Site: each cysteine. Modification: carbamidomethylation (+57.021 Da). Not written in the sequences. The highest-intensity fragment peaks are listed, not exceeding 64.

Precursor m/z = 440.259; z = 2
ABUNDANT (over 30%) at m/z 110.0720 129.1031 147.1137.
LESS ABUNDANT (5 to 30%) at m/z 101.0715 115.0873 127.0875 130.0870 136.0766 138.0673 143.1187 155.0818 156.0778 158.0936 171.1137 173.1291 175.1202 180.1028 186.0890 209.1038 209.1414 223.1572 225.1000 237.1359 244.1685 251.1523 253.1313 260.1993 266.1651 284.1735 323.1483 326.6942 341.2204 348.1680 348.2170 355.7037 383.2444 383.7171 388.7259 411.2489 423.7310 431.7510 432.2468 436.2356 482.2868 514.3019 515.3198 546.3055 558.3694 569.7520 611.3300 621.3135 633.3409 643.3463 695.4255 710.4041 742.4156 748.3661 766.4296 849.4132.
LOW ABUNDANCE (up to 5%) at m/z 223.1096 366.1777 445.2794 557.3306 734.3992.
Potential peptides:
1) IGGHGPTLK | confident
Mods: none
Theoretical neutral mass: 878.4974 Da
Bond coverage: 6 of 8
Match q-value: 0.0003
Taxon: Homo sapiens
Residues whose order the peaks leave open: G5-T7
Peaks accounted for:
- Imm-H, 110.0720
- y1-H2O, 129.1031
- y1-NH3, 130.0870
- a2, 143.1187
- y1, 147.1137
- b2, 171.1137
- y2, 260.1993
- y6^2, 326.6942
- y8^2, 383.7171
- p-NH3^2, 431.7510
- y5, 515.3198
- y8, 766.4296
Probable second peptide in the scan: NAHLNALK, charge 2, m/z 440.76; its peaks: b2 186.0890, b3 323.1483, b4 436.2356, y4 445.2794, b6 621.3135, y6 695.4255, b7 734.3992

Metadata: Sample: Homo sapiens. Sample conditions: strain: MDA-MB-231; material: cells; genotype: stable expression of Flag-UFL1; treatment: MG132; anti-Flag pull-down of Flag-UFL1; time: 6 h MG132; extract: anti-Flag immunoprecipitate, in-gel tryptic digest. Enzyme used for proteolysis: trypsin. How were the spectra acquired? On Q Exactive, using HCD.